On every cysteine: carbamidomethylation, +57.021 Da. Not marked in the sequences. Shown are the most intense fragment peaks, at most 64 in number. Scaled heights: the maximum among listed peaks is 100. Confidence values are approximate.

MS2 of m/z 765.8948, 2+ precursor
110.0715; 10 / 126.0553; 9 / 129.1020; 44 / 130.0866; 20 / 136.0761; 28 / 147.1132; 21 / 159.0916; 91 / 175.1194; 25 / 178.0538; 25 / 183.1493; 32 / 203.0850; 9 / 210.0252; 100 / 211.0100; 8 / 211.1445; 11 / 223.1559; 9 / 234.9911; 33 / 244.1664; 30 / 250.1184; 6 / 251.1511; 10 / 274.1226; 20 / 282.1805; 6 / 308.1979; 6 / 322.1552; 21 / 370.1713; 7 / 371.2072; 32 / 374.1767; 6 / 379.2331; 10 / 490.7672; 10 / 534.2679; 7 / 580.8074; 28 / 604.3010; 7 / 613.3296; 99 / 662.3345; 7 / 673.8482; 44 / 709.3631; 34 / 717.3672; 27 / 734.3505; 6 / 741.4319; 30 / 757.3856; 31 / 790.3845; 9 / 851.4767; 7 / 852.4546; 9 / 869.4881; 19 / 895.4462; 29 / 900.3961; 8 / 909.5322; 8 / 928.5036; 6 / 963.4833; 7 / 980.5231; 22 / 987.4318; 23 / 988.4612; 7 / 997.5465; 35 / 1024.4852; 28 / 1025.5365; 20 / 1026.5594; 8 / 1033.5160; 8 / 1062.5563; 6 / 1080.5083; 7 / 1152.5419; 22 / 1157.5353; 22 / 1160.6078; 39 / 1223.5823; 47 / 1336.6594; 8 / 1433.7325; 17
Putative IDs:
#1 PPIAQEGNCLIYR [strong]
Molecular formula: C67H107N19O20S; Calculated mass: 1529.7660 Da; Matched intensity: 22%; Bonds covered: 8 of 12; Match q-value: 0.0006; Precursor neutral mass: 1529.775 Da; Order not shown by the fragments: G7-L10, I11-Y12
Fragment ions: 1223.5823: y10, 757.3856: precursor-NH3++, 895.4462: y7, 136.0761: imm(Y), 1024.4852: y8, 717.3672: y12++, 175.1194: y1, 1152.5419: y9, 1433.7325: y12, 379.2331: b4, 790.3845: b8-NH3, 1336.6594: y11, 1080.5083: b10, 308.1979: b3, 282.1805: internal PIA

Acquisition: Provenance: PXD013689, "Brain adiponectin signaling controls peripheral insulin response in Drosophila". Sampled organism(s): Drosophila melanogaster. Sample conditions: material: whole larvae lysate; extract: anti-Myc immunoprecipitation. Proteolytic enzyme: trypsin. Acquisition instrument: Q Exactive.